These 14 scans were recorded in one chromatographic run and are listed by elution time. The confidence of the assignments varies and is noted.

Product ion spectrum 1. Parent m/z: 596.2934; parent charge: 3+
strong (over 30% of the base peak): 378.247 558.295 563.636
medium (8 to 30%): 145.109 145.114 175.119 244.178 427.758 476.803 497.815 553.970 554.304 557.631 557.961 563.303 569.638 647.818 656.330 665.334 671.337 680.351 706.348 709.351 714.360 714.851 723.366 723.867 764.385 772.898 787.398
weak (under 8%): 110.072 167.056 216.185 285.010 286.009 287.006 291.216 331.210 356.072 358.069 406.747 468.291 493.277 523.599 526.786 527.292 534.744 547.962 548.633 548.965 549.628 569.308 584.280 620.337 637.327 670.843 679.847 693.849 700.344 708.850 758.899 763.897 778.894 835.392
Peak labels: y_1 +K[iTRAQ4plex] 291.216, y_2 +S 378.247, y_3 +D 493.277, y_5 +SG 637.327, b_1 +[iTRAQ4plex]-V 244.178, b_2 +S 331.210, b_7^2 427.758, y_6-H3PO4 706.348, y_7-H3PO4 835.392, y_12-H3PO4^2 679.847, y_13-H3PO4^2 723.366, b_9-H3PO4^2 526.786, b_12-H3PO4^2 656.330, a_1 216.185, precursor-H3PO4^3 563.636, cleaved tag 145.109, y_12-H3PO4^2+i 680.351, y_13-H3PO4^2+i 723.867
Matches:
1. [iTRAQ4plex]-VSPGGRRES[Phospho]SGDSK[iTRAQ4plex] (0.95)
Modifications: an iTRAQ 4-plex tag on the N-terminus, phosphorylation on S9 and an iTRAQ 4-plex tag on K14 | Precursor error: -1.7 ppm | Protein's organism: Mus musculus | Observed mass: 1785.858 Da | Order not shown by the fragments: P3-R7, E8-S9, S10-G11

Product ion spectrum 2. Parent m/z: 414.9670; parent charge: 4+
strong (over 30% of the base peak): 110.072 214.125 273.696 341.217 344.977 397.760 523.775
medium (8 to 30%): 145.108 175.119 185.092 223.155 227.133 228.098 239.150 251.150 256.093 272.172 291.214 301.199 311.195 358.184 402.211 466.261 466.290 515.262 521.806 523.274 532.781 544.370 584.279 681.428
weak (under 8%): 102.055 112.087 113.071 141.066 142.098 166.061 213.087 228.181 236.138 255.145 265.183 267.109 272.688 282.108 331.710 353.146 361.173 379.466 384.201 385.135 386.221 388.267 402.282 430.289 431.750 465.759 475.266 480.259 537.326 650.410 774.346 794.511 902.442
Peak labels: y_1 +R 175.119, y_2 +P 272.172, y_3 +K[iTRAQ4plex] 544.370, y_3^2 272.688, y_4 +H 681.428, y_4^2 341.217, y_5 +L 794.511, y_5^2 397.760, y_6^2 +H 466.290, y_6^3 311.195, y_2-NH3 255.145, y_7-H2O^2 521.806, b_3-H3PO4 402.211, imm(E) 102.055, imm(H) 110.072, imm(R-NH3) 112.087, cleaved tag 145.108
Matches:
1. [iTRAQ4plex]-STS[Phospho]PEHLHK[iTRAQ4plex]PR (0.70)
2. [iTRAQ4plex]-S[Phospho]TSPEHLHK[iTRAQ4plex]PR (0.20)
3. [iTRAQ4plex]-ST[Phospho]SPEHLHK[iTRAQ4plex]PR (0.10)
The doubt is over which residue is modified.
Protein's organism: Mus musculus | Observed mass: 1655.839 Da

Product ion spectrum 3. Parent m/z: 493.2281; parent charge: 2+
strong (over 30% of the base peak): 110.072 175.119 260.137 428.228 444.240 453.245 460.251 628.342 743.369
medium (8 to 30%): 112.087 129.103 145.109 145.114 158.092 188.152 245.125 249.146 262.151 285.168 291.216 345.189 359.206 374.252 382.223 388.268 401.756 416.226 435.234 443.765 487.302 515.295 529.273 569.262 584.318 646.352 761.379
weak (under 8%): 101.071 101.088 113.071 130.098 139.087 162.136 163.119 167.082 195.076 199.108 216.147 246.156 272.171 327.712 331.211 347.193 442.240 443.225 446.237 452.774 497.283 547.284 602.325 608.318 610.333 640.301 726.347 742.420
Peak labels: y_1 +R 175.119, y_2 +S 262.151, y_4 +PT 460.251, b_1 +[iTRAQ4plex]-D 260.137, b_2 +V 359.206, y_1-NH3 158.092, y_2-NH3 245.125, y_3-H2O 345.189, y_4-H2O 442.240, y_4-NH3 443.225, y_5-H3PO4 529.273, y_6-H3PO4 628.342, b_3-H3PO4 428.228, a_2 331.211, precursor-H3PO4^2 444.240, int PT 199.108, imm(R-NH3) 112.087, cleaved tag 145.109
Matches:
1. [iTRAQ4plex]-DVS[Phospho]PTSR (0.99)
Modifications: an iTRAQ 4-plex tag on the N-terminus and phosphorylation on S3 | Precursor error: +1.7 ppm | Protein's organism: Mus musculus | Observed mass: 984.442 Da | Order not shown by the fragments: P4-T5

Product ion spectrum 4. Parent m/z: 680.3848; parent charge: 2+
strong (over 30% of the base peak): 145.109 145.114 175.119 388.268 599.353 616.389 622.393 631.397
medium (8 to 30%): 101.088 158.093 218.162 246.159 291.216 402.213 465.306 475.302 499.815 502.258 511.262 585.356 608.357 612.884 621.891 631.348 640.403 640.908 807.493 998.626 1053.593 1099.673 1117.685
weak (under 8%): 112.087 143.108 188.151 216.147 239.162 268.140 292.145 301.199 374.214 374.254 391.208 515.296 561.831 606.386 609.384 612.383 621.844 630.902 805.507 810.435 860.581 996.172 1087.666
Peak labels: y_1 +K[iTRAQ4plex] 291.216, y_2 +P 388.268, y_3 +S 475.302, y_4^2 +K[iTRAQ4plex] 374.254, y_5 +I 860.581, b_1 +[iTRAQ4plex]-T 246.159, y_6-H3PO4^2 465.306, b_3-H3PO4 402.213, b_4-H3PO4 515.296, a_1 218.162, precursor-H3PO4^2 631.397, cleaved tag 145.109
Matches:
1. [iTRAQ4plex]-TSS[Phospho]IK[iTRAQ4plex]SPK[iTRAQ4plex] (0.80)
2. [iTRAQ4plex]-TS[Phospho]SIK[iTRAQ4plex]SPK[iTRAQ4plex] (0.15)
The doubt is over which residue is modified.
Protein's organism: Mus musculus | Observed mass: 1358.755 Da

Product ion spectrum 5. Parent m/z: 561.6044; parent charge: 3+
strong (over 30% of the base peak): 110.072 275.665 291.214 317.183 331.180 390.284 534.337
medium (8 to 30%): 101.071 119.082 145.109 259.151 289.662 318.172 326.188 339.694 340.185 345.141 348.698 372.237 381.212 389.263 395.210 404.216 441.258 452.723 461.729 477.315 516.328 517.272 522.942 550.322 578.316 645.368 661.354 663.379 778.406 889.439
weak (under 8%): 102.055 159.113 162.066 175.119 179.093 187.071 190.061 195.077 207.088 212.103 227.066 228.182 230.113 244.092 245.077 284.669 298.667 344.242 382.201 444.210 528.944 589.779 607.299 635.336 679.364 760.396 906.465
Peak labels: y_1 +K[iTRAQ4plex] 291.214, y_2 +V 390.284, y_3 +S 477.315, y_4 +G 534.337, y_5 +E 663.379, y_6 +D 778.406, y_7 +Q 906.465, b_1 +[iTRAQ4plex]-N 259.151, b_2 +L 372.237, y_4-H2O 516.328, y_5-H2O 645.368, y_6-H2O 760.396, y_7-NH3 889.439, y_10-H3PO4^2 607.299, b_3-H3PO4 441.258, b_4-H3PO4 578.316, b_4-H3PO4^2 289.662, b_5-H3PO4 679.364, b_5-H3PO4^2 340.185, b_6-H3PO4^2 404.216, b_7-H3PO4^2 461.729, a_2 344.242, precursor-H3PO4^3 528.944, int EG 187.071, int TQ-H2O 212.103, int DE-H2O 227.066, int TQ 230.113, int QD 244.092, int DE 245.077, int TQD 345.141, imm(Q) 101.071, imm(E) 102.055, imm(H) 110.072, cleaved tag 145.109
Matches:
1. [iTRAQ4plex]-NLS[Phospho]HTQDEGSVK[iTRAQ4plex] (0.98)
Modifications: an iTRAQ 4-plex tag on the N-terminus, phosphorylation on S3 and an iTRAQ 4-plex tag on K12 | Precursor error: -0.1 ppm | Protein's organism: Mus musculus | Observed mass: 1681.791 Da | Order not shown by the fragments: S3-T5

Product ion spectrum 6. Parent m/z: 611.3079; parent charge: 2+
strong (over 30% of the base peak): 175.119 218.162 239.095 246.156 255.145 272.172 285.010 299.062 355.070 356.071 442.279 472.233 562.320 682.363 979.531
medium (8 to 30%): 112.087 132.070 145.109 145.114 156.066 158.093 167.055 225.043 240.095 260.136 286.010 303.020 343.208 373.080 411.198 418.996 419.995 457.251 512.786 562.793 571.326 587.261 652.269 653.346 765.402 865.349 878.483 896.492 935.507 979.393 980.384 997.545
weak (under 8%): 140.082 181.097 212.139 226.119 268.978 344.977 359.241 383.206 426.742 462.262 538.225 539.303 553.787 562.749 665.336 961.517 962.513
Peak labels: y_1 +R 175.119, y_2 +P 272.172, y_3 +A 343.208, y_4 +N 457.251, y_6 +PQ 682.363, b_1 +[iTRAQ4plex]-T 246.156, b_2 +I 359.241, y_1-NH3 158.093, y_2-NH3 255.145, y_6-NH3 665.336, y_7-H3PO4 765.402, y_7-H3PO4^2 383.206, y_8-H3PO4 878.483, b_3-H3PO4 442.279, a_1 218.162, precursor-H3PO4^2 562.320, int PQ 226.119, int PQNA 411.198, imm(R-NH3) 112.087, cleaved tag 145.109
Matches:
1. [iTRAQ4plex]-TIT[Phospho]PQNAPR (0.99)
Modifications: an iTRAQ 4-plex tag on the N-terminus and phosphorylation on T3 | Precursor error: -2.0 ppm | Protein's organism: Mus musculus | Observed mass: 1220.601 Da | Order not shown by the fragments: P4-Q5

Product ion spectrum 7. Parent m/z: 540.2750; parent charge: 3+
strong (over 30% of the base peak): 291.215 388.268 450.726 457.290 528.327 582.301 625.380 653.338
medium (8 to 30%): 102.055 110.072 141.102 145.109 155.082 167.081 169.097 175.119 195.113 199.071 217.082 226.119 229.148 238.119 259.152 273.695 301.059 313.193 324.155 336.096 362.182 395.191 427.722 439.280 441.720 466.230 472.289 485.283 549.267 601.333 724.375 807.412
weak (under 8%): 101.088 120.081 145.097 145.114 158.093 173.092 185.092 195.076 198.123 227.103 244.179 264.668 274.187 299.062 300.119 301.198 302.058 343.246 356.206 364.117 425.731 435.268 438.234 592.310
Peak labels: y_1 +K[iTRAQ4plex] 291.215, y_2 +P 388.268, y_5^2 +PAS[Phospho] 362.182, b_1 +[iTRAQ4plex]-N 259.152, b_2 +P 356.206, b_4 +PE 582.301, b_5 +A 653.338, b_6 +A 724.375, y_1-NH3 274.187, y_3-H3PO4 457.290, y_3-H3PO4^2 229.148, y_4-H3PO4 528.327, y_4-H3PO4^2 264.668, y_5-H3PO4 625.380, y_5-H3PO4^2 313.193, b_7-H2O 807.412, int AP-CO 141.102, int AT-CO 145.097, int AT-H2O 155.082, int AP 169.097, int AT 173.092, int PP 195.113, int PE 227.103, int PPE 324.155, int PAS[Phospho] 336.096, int PPEA 395.191, int PPEAA 466.230, imm(E) 102.055, cleaved tag 145.109
Matches:
1. [iTRAQ4plex]-NPPEAATAPAS[Phospho]PK[iTRAQ4plex] (0.99)
Modifications: an iTRAQ 4-plex tag on the N-terminus, phosphorylation on S11 and an iTRAQ 4-plex tag on K13 | Precursor error: +1.5 ppm | Protein's organism: Mus musculus | Observed mass: 1617.803 Da | Order not shown by the fragments: P3-E4, T7-A8, P9-S11

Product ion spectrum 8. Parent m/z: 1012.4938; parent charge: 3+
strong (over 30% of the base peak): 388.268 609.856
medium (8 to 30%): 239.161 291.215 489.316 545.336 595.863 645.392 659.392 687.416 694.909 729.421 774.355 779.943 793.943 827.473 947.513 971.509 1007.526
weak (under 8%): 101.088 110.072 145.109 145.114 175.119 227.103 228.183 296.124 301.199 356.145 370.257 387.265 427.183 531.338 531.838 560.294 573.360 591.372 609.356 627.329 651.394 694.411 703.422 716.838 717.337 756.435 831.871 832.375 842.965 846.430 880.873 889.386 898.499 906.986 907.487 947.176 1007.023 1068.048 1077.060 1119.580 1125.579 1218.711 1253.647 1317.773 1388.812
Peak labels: y_1 +K[iTRAQ4plex] 291.215, y_2 +P 388.268, y_3 +T 489.316, y_5 +PT 687.416, b_3 +[iTRAQ4plex]-K[iTRAQ4plex]SS 591.372, b_6^2 +PK[iTRAQ4plex]E 545.336, b_7 +E 1218.711, b_7^2 609.856, b_8 +V 1317.773, b_8^2 659.392, b_9 +A 1388.812, b_9^2 694.909, y_2-H2O 370.257, y_6-H3PO4 756.435, y_7-H3PO4 827.473, y_11-H3PO4 1253.647, y_11-H3PO4^2 627.329, b_3-H2O 573.360, b_10-H3PO4^2 729.421, b_11-H3PO4^2 793.943, b_13-H3PO4^2 906.986, b_14-H3PO4^2 971.509, b_15-H3PO4^2 1007.023, int EP 227.103, int EPE 356.145, int PEEA 427.183, cleaved tag 145.109, b_13-H3PO4^2+i 907.487, b_15-H3PO4^2+i 1007.526
Matches:
1. [iTRAQ4plex]-K[iTRAQ4plex]SSPK[iTRAQ4plex]EEVAS[Phospho]EPEEAAS[Phospho]PTTPK[iTRAQ4plex] (0.99)
Modifications: an iTRAQ 4-plex tag on the N-terminus, an iTRAQ 4-plex tag on K1, an iTRAQ 4-plex tag on K5, phosphorylation on S10, phosphorylation on S17 and an iTRAQ 4-plex tag on K22 | Precursor error: -1.3 ppm | Protein's organism: Mus musculus | Observed mass: 3034.460 Da | Order not shown by the fragments: K1-S3, P4-E6, S10-S17, P18-T19

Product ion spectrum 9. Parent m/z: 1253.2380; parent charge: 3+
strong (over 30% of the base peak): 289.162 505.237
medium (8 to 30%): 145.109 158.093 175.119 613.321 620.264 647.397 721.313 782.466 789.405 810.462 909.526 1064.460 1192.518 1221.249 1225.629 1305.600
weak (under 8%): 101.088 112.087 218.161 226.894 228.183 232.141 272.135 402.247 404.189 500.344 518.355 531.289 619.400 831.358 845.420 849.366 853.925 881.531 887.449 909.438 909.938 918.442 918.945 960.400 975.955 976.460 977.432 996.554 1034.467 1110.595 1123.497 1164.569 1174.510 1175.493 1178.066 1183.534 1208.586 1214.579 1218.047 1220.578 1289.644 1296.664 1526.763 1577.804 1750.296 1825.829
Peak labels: y_1 +R 175.119, y_2 +G 232.141, y_3 +G 289.162, y_4 +D 404.189, y_5 +T 505.237, y_6 +D 620.264, y_7 +T 721.313, y_8 +Q 849.366, y_9 +Q 977.432, y_10 +S 1064.460, y_11 +Q 1192.518, y_12 +L 1305.600, y_13 +K[iTRAQ4plex] 1577.804, y_13^2 789.405, y_14^2 +E 853.925, y_15^2 +E 918.442, y_16^2 +D 975.955, b_2 +[iTRAQ4plex]-TK[iTRAQ4plex] 518.355, b_3 +E 647.397, b_4 +Y 810.462, b_5 +V 909.526, b_6 +S 996.554, b_7 +N 1110.595, b_8 +D 1225.629, b_8^2 613.321, b_9 +A 1296.664, y_1-NH3 158.093, y_3-NH3 272.135, y_8-H2O 831.358, y_9-NH3 960.400, y_11-H2O 1174.510, y_11-NH3 1175.493, y_14-NH3^2 845.420, y_15-H2O^2 909.438, y_15-NH3^2 909.938, b_2-H2O 500.344, b_17-H3PO4^2 1178.066, b_17-H2O^2 1218.047, a_1 218.161, a_3 619.400, a_4 782.466, a_5 881.531, precursor-H3PO4^3 1220.578, int K[iTRAQ4plex]E 402.247, int EEK[iTRAQ4plex] 531.289, imm(R-NH3) 112.087, cleaved tag 145.109, y_15^2+i 918.945, y_16^2+i 976.460
Matches:
1. [iTRAQ4plex]-TK[iTRAQ4plex]EYVSNDATQS[Phospho]DDEEK[iTRAQ4plex]LQSQQTDTDGGR (0.55)
2. [iTRAQ4plex]-TK[iTRAQ4plex]EYVSNDAT[Phospho]QSDDEEK[iTRAQ4plex]LQSQQTDTDGGR (0.45)
The doubt is over which residue is modified.
Protein's organism: Mus musculus | Observed mass: 3756.692 Da

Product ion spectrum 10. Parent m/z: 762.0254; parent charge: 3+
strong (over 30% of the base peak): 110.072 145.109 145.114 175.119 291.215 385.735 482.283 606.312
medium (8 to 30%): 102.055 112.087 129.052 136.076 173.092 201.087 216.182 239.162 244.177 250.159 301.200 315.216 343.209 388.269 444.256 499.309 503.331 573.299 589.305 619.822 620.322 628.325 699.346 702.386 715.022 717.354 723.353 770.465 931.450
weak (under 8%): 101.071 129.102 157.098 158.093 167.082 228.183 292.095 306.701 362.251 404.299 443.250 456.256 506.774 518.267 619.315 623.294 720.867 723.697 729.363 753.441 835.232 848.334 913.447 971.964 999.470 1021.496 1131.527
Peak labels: y_1 +R 175.119, y_4 +PAR 499.309, y_4^2 250.159, y_5^2 +L 306.701, y_7 +GT 770.465, y_7^2 385.735, y_8^2 +D 443.250, b_1 +[iTRAQ4plex]-V 244.177, b_2 +A 315.216, b_3 +E 444.256, b_4 +E 573.299, b_6 +SG 717.354, b_8 +VD 931.450, b_10 +AE 1131.527, y_1-NH3 158.093, y_4-NH3 482.283, y_7-NH3 753.441, y_12-H3PO4^2 628.325, y_19-H3PO4^2 971.964, b_6-H2O 699.346, b_8-H2O 913.447, a_1 216.182, precursor-H3PO4^3 729.363, int GV-CO 129.102, int GV 157.098, int AE-CO 173.092, int AE 201.087, imm(E) 102.055, imm(R-NH3) 112.087, cleaved tag 145.109
Matches:
1. [iTRAQ4plex]-VAEESGVDAETS[Phospho]DGTLPARR (0.65)
2. [iTRAQ4plex]-VAEESGVDAET[Phospho]SDGTLPARR (0.30)
The doubt is over which residue is modified.
Protein's organism: Mus musculus | Observed mass: 2283.054 Da

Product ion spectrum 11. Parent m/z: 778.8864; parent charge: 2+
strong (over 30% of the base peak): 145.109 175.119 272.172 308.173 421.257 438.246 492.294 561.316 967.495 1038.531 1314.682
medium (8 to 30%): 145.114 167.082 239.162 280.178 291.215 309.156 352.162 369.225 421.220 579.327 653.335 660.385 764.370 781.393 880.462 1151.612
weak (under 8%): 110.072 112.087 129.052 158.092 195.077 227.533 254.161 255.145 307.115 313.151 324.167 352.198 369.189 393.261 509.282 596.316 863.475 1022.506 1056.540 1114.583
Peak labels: y_1 +R 175.119, y_2 +P 272.172, b_1 +[iTRAQ4plex]-Y 308.173, b_2 +I 421.257, b_3 +A 492.294, b_4 +S 579.327, b_7 +VQG 863.475, y_1-NH3 158.092, y_2-H2O 254.161, y_2-NH3 255.145, y_4-H3PO4 438.246, y_5-H3PO4 509.282, y_6-H3PO4 596.316, y_7-H3PO4 653.335, y_8-H3PO4 781.393, y_9-H3PO4 880.462, y_10-H3PO4 967.495, y_11-H3PO4 1038.531, y_12-H3PO4 1151.612, b_4-H2O 561.316, b_5-H2O 660.385, a_1 280.178, a_2 393.261, int GSAP 313.151, imm(R-NH3) 112.087, cleaved tag 145.109
Matches:
1. [iTRAQ4plex]-YIASVQGSAPS[Phospho]PR (0.95)
Modifications: an iTRAQ 4-plex tag on the N-terminus and phosphorylation on S11 | Precursor error: +4.2 ppm | Protein's organism: Mus musculus | Observed mass: 1555.758 Da | Order not shown by the fragments: V5-G7, S8-S11

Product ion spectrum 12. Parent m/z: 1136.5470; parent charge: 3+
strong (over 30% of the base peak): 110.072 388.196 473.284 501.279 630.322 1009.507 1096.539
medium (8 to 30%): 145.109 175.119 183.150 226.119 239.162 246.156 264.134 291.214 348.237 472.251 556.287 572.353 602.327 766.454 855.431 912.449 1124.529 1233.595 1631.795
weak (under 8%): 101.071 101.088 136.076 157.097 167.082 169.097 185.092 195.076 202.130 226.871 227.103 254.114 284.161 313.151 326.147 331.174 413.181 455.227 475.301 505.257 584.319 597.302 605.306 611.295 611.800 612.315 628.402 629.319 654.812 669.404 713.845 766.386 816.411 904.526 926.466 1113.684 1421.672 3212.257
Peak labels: y_1 +R 175.119, y_2 +A 246.156, y_4 +PE 472.251, y_8 912.449, y_9 +P 1009.507, y_9^2 505.257, y_10 +S 1096.539, y_11 +H 1233.595, y_13 +ST 1421.672, y_15^2 +PI 816.411, b_1 +[iTRAQ4plex]-G 202.130, b_2 +E 331.174, b_3 +G 388.196, b_4 +L 501.279, b_5 +E 630.322, b_7 +PQ 855.431, b_8 +A 926.466, y_4-NH3 455.227, b_5-H2O 612.315, b_10-H3PO4 1124.529, a_4 473.284, a_5 602.327, int PS-CO 157.097, int PS-H2O 167.082, int PS 185.092, int PQ 226.119, int EP 227.103, int PSV 284.161, int PSQ 313.151, int STH 326.147, int STHS 413.181, imm(Q) 101.071, imm(H) 110.072, cleaved tag 145.109
Matches:
1. [iTRAQ4plex]-GEGLEPQAES[Phospho]PSVLGTPISTHSPPSQQPEAR (0.95)
Modifications: an iTRAQ 4-plex tag on the N-terminus and phosphorylation on S10 | Precursor error: +0.8 ppm | Protein's organism: Mus musculus | Observed mass: 3406.619 Da | Order not shown by the fragments: P6-Q7, E9-T16, P17-I18, S19-T20, P24-Q27, P28-E29

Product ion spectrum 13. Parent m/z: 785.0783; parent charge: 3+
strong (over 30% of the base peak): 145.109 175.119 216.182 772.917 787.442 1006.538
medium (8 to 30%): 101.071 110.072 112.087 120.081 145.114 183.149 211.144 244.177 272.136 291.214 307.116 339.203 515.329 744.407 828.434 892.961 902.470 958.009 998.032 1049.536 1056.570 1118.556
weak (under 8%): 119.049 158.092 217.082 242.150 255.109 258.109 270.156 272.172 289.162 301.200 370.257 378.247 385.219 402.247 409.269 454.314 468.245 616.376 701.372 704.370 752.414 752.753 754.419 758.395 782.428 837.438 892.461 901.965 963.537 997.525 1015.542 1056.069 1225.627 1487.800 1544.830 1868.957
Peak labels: y_1 +R 175.119, y_2 +N 289.162, y_3 +L 402.247, y_4 +L 515.329, y_5 +T 616.376, y_7 +GN 787.442, y_8 +D 902.470, y_9 +F 1049.536, b_1 +[iTRAQ4plex]-V 244.177, b_3 +PL 454.314, y_1-NH3 158.092, y_2-NH3 272.136, y_3-NH3 385.219, y_10-H3PO4 1118.556, y_12-H3PO4 1487.800, y_12-H3PO4^2 744.407, y_13-H3PO4 1544.830, y_13-H3PO4^2 772.917, y_14-H3PO4^2 837.438, y_16-H3PO4^2 958.009, y_17-H3PO4^2 1006.538, a_1 216.182, precursor-H3PO4^3 752.414, int PL-CO 183.149, int PL 211.144, int LQ 242.150, int QE 258.109, int PLQ 339.203, int PK[iTRAQ4plex] 370.257, int PLQE 468.245, imm(Q) 101.071, imm(R-NH3) 112.087, imm(F) 120.081, cleaved tag 145.109, precursor-H3PO4^3+i 752.753
Matches:
1. [iTRAQ4plex]-VPLQEGPK[iTRAQ4plex]S[Phospho]FDGNTLLNR (0.99)
Modifications: an iTRAQ 4-plex tag on the N-terminus, an iTRAQ 4-plex tag on K8 and phosphorylation on S9 | Precursor error: +2.0 ppm | Protein's organism: Mus musculus | Observed mass: 2352.213 Da | Order not shown by the fragments: P2-L3, Q4-S9, G12-N13

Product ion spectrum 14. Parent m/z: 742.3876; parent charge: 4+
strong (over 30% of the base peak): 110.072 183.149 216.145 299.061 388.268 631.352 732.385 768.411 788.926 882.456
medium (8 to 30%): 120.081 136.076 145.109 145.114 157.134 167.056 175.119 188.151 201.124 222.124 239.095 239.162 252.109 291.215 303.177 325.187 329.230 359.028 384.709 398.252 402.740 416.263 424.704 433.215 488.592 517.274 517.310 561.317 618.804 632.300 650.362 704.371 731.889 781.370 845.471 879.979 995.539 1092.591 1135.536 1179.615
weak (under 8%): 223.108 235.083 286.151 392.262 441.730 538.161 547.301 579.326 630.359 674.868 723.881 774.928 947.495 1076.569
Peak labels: y_1 +R 175.119, y_2 +Q 303.177, y_4 +TL 517.310, y_5 +N 631.352, y_6 +H 768.411, y_6^2 384.709, y_7 +N 882.456, y_7^2 441.730, y_8 +I 995.539, y_9 +P 1092.591, y_10 +S 1179.615, b_1 +[iTRAQ4plex]-A 216.145, b_2 +L 329.230, b_3 +S 416.263, b_4 +Y 579.326, b_5 +A 650.362, b_11^2 781.370, y_2-NH3 286.151, y_7-NH3^2 433.215, b_3-H2O 398.252, b_4-H2O 561.317, b_8-H3PO4 947.495, b_10-H3PO4^2 674.868, b_11-H3PO4^2 732.385, b_12-H3PO4^2 788.926, b_13-H3PO4^2 845.471, a_1 188.151, a_3 388.268, int LS 201.124, int NH 252.109, int PIN 325.187, int DK[iTRAQ4plex]E 517.274, int LDK[iTRAQ4plex]E 630.359, int DK[iTRAQ4plex]ED 632.300, imm(H) 110.072, imm(Y) 136.076, cleaved tag 145.109
Matches:
1. [iTRAQ4plex]-ALSYAS[Phospho]LDK[iTRAQ4plex]EDLLSPINHNTLQR (0.80)
2. [iTRAQ4plex]-ALS[Phospho]YASLDK[iTRAQ4plex]EDLLSPINHNTLQR (0.20)
The doubt is over which residue is modified.
Protein's organism: Mus musculus | Observed mass: 2965.521 Da

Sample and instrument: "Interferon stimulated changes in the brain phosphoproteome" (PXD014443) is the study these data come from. In terms of species, the sample is from Mus musculus. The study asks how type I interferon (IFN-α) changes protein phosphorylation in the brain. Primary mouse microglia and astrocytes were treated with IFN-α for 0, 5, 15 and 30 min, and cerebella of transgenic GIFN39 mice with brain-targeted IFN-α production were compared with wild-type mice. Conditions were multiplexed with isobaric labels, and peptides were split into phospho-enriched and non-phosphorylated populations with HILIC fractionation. Digestion of the proteins employed trypsin. Instrument of acquisition: Q Exactive.